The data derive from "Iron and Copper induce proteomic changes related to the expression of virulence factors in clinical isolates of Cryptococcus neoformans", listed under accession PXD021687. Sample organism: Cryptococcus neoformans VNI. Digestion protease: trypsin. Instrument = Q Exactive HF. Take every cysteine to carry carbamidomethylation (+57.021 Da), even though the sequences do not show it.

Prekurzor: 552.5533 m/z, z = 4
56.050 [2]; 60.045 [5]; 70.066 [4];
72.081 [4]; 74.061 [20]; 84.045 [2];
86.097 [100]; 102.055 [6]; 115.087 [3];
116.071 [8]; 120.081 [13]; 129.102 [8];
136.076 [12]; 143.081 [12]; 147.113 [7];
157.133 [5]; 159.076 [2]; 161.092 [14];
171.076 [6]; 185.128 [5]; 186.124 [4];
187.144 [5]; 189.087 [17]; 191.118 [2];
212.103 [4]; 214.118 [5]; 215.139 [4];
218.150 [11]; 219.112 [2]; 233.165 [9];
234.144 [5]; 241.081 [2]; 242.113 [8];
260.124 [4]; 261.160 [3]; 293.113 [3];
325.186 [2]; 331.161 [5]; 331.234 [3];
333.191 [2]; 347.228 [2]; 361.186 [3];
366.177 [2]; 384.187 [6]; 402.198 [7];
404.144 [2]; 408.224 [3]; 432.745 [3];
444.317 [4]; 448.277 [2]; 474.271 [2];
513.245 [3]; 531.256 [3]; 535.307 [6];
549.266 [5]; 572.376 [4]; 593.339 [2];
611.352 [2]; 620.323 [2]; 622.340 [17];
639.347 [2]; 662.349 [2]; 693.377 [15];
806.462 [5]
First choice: STAAAFLEGKPNITLASSTISK - almost certain
Formula: C97H163N25O33; Species: Cryptococcus neoformans; Precursor neutral mass: 2206.184 Da
Matched peaks: y1 (147.113), y1²⁺ (74.061), y2 (234.144), y3 (347.228), y4 (448.277), y5 (535.307), y6 (622.340), y7 (693.377), y8 (806.462), b2 (189.087), b3 (260.124), b4 (331.161), b5 (402.198), b6 (549.266), b7 (662.349), y1-H2O (129.102), b2-H2O (171.076), b3-H2O (242.113), b5-H2O (384.187), b6-H2O (531.256), a1 (60.045), a2 (161.092), int AA-CO (115.087), int AA (143.081), int LA-CO (157.133), int AS (159.076), int LA (185.128), int GK (186.124), int IT-CO (187.144), int AF-CO (191.118), int PN (212.103), int AAA (214.118), int IT (215.139), int AF (219.112), int FL-CO (233.165), int FL (261.160), int PNI (325.186), int AAAF (361.186), imm. P (70.066), imm. E-H2O (84.045), imm. L/I (86.097), imm. E (102.055), imm. F (120.081)